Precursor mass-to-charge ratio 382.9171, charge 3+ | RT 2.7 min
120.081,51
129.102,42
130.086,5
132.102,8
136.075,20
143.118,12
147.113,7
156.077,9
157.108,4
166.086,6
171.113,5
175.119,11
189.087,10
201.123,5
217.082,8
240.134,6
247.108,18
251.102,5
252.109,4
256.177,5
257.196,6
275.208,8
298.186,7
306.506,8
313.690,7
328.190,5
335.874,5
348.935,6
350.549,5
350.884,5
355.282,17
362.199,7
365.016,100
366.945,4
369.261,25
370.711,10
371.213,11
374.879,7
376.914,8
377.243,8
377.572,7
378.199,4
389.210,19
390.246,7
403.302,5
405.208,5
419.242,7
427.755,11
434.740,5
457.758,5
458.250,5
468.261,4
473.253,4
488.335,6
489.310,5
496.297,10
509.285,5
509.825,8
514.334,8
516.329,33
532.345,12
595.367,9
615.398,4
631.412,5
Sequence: RVLFVEKKK
Certainty: very high, 99%
Lower-ranked matches: n/a
Monoisotopic mass: 1145.7285 Da; Precursor mass error: +0.9 ppm; Share of listed intensity explained: 34%; Cleavages seen: 7 of 8; Source protein: Large ribosomal subunit protein bL33m (MRPL33, O75394); Location: 53-61; Neutral mass: 1145.729 Da; Order taken from the database: R1-V2
Identified fragments: 120.08 [b2-NH3^2+]; 129.10 [y1-H2O]; 516.33 [b4]; 369.26 [b3]; 532.35 [y4]; 275.21 [y2]; 377.24 [p-NH3^3+]; 376.91 [p-H2O^3+]; 514.33 [y4-H2O]; 147.11 [y1]; 488.34 [a4]; 257.20 [y2-H2O]; 130.09 [y1-NH3]; 631.41 [y5]; 256.18 [b2]; 403.30 [y3]; 615.40 [b5]

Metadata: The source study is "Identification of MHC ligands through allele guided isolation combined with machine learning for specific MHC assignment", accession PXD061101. Sampled organism(s): Homo sapiens. Sample conditions: strain: LP-1; material: cell line MHC class I immunopeptides; extract: 35% acetonitrile C18 elution. Protease treatment was omitted before the peptides were measured. MS2 spectra: HCD, acquired on Q Exactive.